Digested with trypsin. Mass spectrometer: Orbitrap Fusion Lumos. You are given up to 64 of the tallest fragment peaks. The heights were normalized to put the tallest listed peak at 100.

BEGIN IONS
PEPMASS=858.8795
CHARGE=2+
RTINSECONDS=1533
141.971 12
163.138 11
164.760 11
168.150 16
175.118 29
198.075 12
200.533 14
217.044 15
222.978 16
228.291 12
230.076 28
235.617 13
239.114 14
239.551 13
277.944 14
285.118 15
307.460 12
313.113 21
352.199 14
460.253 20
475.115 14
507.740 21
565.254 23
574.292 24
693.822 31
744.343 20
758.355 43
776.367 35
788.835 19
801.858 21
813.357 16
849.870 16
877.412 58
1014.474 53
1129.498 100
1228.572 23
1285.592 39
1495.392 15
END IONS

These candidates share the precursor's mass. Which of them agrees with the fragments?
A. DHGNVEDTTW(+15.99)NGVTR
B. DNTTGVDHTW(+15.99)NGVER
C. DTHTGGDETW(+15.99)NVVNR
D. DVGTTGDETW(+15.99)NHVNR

B, DNTTGVDHTW(+15.99)NGVER. Matched ions (b and y): 1 for A, 14 for B, 1 for C and 1 for D.

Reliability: 0.90
Assignments:
* 1129.498 = y9
* 877.412 = y7
* 1014.474 = y8
* 758.355 = y6-H2O
* 1285.592 = y11
* 776.367 = y6
* 693.822 = y12^2
* 175.118 = y1
* 230.076 = b2
* 574.292 = y5
* 565.254 = y9^2
* 1228.572 = y10
* 507.740 = y8^2
* 313.113 = b3-H2O
* 460.253 = y4
* 744.343 = y13^2
* 849.870 = parent-H2O^2
* 239.114 = int. HT